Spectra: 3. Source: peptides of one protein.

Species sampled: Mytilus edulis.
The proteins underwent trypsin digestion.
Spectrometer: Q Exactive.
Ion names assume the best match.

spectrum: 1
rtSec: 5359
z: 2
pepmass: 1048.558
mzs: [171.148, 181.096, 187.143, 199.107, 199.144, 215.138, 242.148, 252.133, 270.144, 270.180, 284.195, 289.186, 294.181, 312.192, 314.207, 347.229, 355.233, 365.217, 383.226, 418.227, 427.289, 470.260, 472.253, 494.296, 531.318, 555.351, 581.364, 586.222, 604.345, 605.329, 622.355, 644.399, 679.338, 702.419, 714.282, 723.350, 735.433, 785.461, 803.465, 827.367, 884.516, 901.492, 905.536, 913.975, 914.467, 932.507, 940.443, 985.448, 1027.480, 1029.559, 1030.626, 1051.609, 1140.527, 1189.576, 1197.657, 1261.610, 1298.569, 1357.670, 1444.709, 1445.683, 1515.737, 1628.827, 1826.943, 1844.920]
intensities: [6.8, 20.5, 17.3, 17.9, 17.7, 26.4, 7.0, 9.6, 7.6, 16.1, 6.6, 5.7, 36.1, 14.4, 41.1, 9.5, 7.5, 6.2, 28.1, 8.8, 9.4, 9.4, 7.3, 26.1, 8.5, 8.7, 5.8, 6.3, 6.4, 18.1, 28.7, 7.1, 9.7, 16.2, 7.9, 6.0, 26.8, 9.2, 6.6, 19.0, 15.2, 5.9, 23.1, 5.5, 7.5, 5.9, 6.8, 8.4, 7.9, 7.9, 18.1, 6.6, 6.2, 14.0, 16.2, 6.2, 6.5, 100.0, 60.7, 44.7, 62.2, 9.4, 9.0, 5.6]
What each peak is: 171.148 = a2 | 199.144 = b2 | 252.133 = int APT-H2O | 270.144 = int APT | 270.180 = b3 | 289.186 = y3 | 294.181 = int PTI-H2O | 312.192 = int PTI | 355.233 = int QLI | 383.226 = int APTI | 418.227 = y4 | 470.260 = int PTIAS | 531.318 = y5 | 581.364 = b6 | 644.399 = y6 | 679.338 = y12++ | 714.282 = int PAC(+57.02)QEQ | 901.492 = y8 | 913.975 = y17++ | 1029.559 = y9 | 1189.576 = y10 | 1357.670 = y12 | 1444.709 = y13 | 1515.737 = y14 | 1628.827 = y15 | 1826.943 = y17
Ranked matches:
1. VVAPTIASPAC(+57.02)QEQLIEAAK (confidence 0.99)

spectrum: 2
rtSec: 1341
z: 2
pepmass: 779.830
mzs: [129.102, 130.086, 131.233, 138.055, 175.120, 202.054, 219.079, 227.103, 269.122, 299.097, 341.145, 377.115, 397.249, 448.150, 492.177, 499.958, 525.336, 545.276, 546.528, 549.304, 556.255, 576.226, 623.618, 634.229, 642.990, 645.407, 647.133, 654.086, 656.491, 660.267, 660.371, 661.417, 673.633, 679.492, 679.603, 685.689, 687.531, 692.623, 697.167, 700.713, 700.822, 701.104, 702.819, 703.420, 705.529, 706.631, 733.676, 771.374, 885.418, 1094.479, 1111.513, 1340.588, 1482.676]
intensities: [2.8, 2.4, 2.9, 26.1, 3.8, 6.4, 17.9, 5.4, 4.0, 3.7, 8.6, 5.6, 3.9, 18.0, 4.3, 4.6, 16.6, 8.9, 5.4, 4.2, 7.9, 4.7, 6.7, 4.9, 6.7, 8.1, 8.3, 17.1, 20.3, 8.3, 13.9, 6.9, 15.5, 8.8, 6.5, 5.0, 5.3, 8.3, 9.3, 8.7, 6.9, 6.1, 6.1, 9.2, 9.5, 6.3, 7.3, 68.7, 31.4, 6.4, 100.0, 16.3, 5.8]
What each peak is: 175.120 = y1 | 219.079 = b2 | 227.103 = int PE | 269.122 = b3-CH4SO | 341.145 = int PEN | 377.115 = int M(+15.99)ND | 448.150 = b4 | 545.276 = y4 | 556.255 = y9++ | 771.374 = y6 | 885.418 = y7 | 1094.479 = y9-NH3 | 1111.513 = y9 | 1340.588 = y11
Ranked matches:
1. AM(+15.99)NDPENPENQQR (confidence 0.99)

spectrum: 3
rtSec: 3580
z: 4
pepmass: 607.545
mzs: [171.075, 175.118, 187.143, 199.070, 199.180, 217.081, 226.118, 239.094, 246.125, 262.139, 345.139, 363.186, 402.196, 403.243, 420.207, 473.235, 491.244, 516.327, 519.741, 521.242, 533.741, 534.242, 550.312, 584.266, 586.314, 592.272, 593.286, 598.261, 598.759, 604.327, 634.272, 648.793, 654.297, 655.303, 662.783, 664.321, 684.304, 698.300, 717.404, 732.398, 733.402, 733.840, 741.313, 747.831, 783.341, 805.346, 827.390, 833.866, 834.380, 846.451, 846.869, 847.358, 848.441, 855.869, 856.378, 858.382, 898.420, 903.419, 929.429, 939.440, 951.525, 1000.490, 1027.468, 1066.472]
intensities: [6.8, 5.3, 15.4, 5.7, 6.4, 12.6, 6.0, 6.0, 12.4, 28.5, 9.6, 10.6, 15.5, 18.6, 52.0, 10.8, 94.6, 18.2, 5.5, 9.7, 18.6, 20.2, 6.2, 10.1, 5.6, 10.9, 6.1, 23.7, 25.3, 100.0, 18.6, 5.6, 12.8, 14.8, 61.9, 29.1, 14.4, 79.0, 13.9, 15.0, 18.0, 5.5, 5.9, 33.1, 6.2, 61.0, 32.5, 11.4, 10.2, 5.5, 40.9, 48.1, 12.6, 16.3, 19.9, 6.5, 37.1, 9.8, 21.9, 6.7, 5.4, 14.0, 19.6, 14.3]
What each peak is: 199.070 = int DT-H2O | 217.081 = int DT | 226.118 = int AGP | 246.125 = y5++ | 262.139 = y2 | 345.139 = int AGTD | 363.186 = y3 | 402.196 = y4-H2O | 420.207 = y4 | 473.235 = y5-H2O | 491.244 = y5 | 521.242 = b6 | 533.741 = b11++ | 534.242 = b11++ iso1 | 586.314 = y6-H2O | 592.272 = b7 | 593.286 = y23++++ | 598.261 = b12++ | 598.759 = b12++ iso1 | 604.327 = y6 | 662.783 = b13++ | 698.300 = b14++ | 717.404 = y7 | 747.831 = b15++ | 805.346 = b16++ | 846.869 = b17-H2O++ | 855.869 = b17++ | 856.378 = b17++ iso1 | 858.382 = b9 | 903.419 = b18-H2O++ | 929.429 = b10 | 1066.472 = b11
Ranked matches:
1. GAGPTHAHEAHEEAVDTILAGTDK (confidence 0.99)

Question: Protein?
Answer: TLN (MEDL_3174, A0A8S3Q0V7).